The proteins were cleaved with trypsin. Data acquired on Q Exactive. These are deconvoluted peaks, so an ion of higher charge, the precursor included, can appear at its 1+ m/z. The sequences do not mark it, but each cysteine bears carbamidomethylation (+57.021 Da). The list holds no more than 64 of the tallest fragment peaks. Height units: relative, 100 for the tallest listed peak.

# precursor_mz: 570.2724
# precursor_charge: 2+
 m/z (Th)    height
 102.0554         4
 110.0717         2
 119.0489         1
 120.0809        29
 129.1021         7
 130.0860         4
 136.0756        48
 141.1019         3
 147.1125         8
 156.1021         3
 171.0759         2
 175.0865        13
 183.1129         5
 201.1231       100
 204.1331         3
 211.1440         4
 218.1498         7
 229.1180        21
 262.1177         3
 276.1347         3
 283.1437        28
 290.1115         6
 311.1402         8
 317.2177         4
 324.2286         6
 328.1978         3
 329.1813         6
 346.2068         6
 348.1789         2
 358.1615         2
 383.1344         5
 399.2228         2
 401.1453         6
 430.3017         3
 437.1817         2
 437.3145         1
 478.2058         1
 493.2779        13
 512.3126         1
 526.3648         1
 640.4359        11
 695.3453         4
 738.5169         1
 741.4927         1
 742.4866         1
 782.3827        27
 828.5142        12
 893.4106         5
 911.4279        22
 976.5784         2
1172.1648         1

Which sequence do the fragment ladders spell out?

Precursor: m/z 570.2724; charge: 2+; neutral mass: 1138.530 Da.

y series, read from the C-terminus, starting from water plus a proton (19.018):
y1 147.1125: +128.0947 = K
y2 218.1498: +71.0373 = A
y3 346.2068: +128.0570 = Q
y4 493.2779: +147.0711 = F
y(n) 695.3453: +202.0674 = a gap consistent with A + M, or D + S
y(n) 782.3827: +87.0374 = S
y(n) 911.4279: +129.0452 = E
Step from the final y ion to the whole peptide (MH+): 228.11 = a gap consistent with D + L/I, or E + V, or M + P

For the b series, read from the N-terminus and start from a proton (1.007):
b2 229.1180: +228.1107 = a gap consistent with D + L/I, or E + V, or M + P
b3 358.1615: +129.0435 = E

Together the steps give [gap 228.1107]ES[gap 202.0674]FQAK, with each open stretch written as its mass.

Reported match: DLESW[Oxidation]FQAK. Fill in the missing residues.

DL weighs 228.111, for the gap of 228.1107.
W[Oxidation] weighs 202.074, for the gap of 202.0674.
Total: 1138.529 Da calculated, 1138.530 Da from the precursor.

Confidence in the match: highly likely, 90%
Fragment matches: immonium E at 102.0554 | immonium F at 120.0809 | y1-18 at 129.1021 | y1-17 at 130.0860 | y1 at 147.1125 | a2 at 201.1231 | y2 at 218.1498 | b2 at 229.1180 | int SW[Oxidation]-28 at 262.1177 | int FQ at 276.1347 | int SW[Oxidation] at 290.1115 | y3-18 at 328.1978 | y3-17 at 329.1813 | y3 at 346.2068 | y5^2+ at 348.1789 | b3 at 358.1615 | int SW[Oxidation]F at 437.1817 | int W[Oxidation]FQ at 478.2058 | y4 at 493.2779 | y5 at 695.3453 | y6 at 782.3827 | y7-18 at 893.4106 | y7 at 911.4279